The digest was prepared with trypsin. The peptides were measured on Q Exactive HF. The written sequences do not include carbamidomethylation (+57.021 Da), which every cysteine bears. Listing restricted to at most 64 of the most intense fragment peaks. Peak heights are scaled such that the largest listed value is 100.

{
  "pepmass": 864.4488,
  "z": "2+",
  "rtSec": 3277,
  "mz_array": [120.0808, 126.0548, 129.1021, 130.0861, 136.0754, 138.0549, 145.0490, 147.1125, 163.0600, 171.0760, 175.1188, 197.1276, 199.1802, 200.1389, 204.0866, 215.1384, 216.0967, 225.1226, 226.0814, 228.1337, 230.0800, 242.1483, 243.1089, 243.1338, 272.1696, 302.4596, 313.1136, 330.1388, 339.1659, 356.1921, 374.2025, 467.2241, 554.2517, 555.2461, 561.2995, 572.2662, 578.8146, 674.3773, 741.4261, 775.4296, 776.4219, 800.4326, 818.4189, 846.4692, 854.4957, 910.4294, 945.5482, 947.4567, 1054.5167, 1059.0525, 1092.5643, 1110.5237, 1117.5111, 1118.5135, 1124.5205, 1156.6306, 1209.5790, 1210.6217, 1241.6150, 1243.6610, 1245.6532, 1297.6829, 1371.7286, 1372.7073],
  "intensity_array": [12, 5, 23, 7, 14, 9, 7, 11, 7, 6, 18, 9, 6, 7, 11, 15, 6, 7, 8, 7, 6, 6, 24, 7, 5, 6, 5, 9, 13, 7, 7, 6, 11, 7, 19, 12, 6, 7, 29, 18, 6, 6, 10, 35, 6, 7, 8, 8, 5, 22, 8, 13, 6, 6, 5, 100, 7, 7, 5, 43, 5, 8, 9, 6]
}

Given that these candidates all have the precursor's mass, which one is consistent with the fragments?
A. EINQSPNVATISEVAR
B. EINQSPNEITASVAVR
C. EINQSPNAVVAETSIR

The peptide is EINQSPNVATISEVAR (A).

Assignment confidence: 99%
Assigned peaks: y1 175.1188 | y5 561.2995 | y6 674.3773 | y7 775.4296 | y8 846.4692 | y11 1156.6306 | y11++ 578.8146 | y12 1243.6610 | y13 1371.7286 | b2 243.1338 | b5 572.2662 | b10 1054.5167 | b2-H2O 225.1226 | b3-H2O 339.1659 | b4-H2O 467.2241 | b5-H2O 554.2517 | b5-NH3 555.2461 | a2 215.1384 | internal IN-CO 200.1389 | internal QS 216.0967 | internal IN 228.1337 | internal NQ 243.1089 | internal NQS 330.1388 | internal INQ 356.1921